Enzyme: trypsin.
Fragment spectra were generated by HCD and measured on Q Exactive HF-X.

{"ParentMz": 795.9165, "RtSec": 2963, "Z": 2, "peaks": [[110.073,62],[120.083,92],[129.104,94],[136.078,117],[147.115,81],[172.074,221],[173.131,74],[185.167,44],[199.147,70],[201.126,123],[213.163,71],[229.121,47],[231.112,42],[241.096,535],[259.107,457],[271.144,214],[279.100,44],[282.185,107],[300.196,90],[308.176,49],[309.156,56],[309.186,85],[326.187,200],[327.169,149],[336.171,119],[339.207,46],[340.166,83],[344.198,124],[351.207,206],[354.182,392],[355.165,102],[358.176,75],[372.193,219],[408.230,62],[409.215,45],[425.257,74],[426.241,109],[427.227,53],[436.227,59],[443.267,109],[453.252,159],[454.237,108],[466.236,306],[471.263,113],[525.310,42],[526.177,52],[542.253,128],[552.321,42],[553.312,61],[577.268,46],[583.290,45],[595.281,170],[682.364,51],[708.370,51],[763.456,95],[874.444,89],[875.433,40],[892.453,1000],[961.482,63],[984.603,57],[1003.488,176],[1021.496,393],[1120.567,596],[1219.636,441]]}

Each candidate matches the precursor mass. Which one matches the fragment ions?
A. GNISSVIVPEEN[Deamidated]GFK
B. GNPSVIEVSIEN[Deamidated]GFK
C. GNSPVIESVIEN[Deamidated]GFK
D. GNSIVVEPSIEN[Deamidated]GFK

D, namely GNSIVVEPSIEN[Deamidated]GFK.

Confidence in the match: 99%
Marked peaks: 147.115 [y1 +K] | 351.207 [y3 +GF] | 466.236 [y4 +N[Deamidated]] | 595.281 [y5 +E] | 708.370 [y6 +I] | 892.453 [y8 +PS] | 1021.496 [y9 +E] | 1120.567 [y10 +V] | 1219.636 [y11 +V] | 172.074 [b2 +GN] | 259.107 [b3 +S] | 372.193 [b4 +I] | 471.263 [b5 +V] | 129.104 [y1-H2O] | 577.268 [y5-H2O] | 874.444 [y8-H2O] | 875.433 [y8-NH3] | 1003.488 [y9-H2O] | 241.096 [b3-H2O] | 354.182 [b4-H2O] | 355.165 [b4-NH3] | 453.252 [b5-H2O] | 454.237 [b5-NH3] | 552.321 [b6-H2O] | 231.112 [a3] | 344.198 [a4] | 443.267 [a5] | 173.131 [internal SI-CO] | 185.167 [internal IV-CO] | 199.147 [internal VV] | 201.126 [internal SI] | 213.163 [internal IV] | 229.121 [internal VE] | 282.185 [internal SIV-H2O] | 300.196 [internal SIV] | 427.227 [internal EPSI] | 542.253 [internal PSIEN[Deamidated]] | 120.083 [Imm-F]